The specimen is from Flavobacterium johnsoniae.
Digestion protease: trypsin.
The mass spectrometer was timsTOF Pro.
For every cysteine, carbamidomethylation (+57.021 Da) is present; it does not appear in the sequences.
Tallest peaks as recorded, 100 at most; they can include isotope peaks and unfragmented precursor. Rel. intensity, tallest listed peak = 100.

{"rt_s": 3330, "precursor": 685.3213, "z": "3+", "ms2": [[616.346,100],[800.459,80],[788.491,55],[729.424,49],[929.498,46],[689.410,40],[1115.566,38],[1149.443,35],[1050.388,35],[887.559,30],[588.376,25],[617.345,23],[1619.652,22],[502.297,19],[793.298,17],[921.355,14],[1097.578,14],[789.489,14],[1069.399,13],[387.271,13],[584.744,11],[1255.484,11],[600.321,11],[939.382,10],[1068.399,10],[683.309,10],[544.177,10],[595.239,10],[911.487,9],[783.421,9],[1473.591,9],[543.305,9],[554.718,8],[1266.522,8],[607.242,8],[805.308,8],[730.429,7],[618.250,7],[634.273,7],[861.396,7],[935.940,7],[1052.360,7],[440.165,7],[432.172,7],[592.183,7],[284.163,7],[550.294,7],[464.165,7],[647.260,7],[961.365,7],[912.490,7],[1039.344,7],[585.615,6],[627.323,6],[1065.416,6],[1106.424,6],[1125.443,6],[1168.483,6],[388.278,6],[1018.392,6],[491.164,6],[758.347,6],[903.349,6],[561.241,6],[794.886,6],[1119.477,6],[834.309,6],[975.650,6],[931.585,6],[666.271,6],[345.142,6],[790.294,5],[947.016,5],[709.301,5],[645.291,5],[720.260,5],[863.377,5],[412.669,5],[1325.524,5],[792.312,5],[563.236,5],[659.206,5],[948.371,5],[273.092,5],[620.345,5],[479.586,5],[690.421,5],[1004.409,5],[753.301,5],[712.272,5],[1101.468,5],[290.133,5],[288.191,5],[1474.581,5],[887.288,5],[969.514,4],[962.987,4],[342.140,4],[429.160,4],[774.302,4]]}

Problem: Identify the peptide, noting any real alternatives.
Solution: MWNYNTEWEALNDVLR (confidence 99%)

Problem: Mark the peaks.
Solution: y3 387.27, y4 502.30, y5 616.35, y6 729.42, y7 800.46, y8 929.50, y9 1115.57, b3 432.17, b4 595.24, b7 939.38, b8 1125.44, b10 1325.52, y7-NH3 783.42, y8-H2O 911.49, y9-H2O 1097.58, b6-H2O 792.31, b6-NH3 793.30, b7-H2O 921.36, a2 290.13, int. NTE 345.14, y3 M+1 388.28, y5 M+1 617.35, y6 M+1 730.43, y8-H2O M+1 912.49

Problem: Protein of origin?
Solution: Leucine dehydrogenase (SAMN05444388_10660, A0A1M5PV76), residues 84 to 99 (other genes whose proteins hold it: 1).

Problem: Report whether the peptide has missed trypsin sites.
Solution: No missed sites.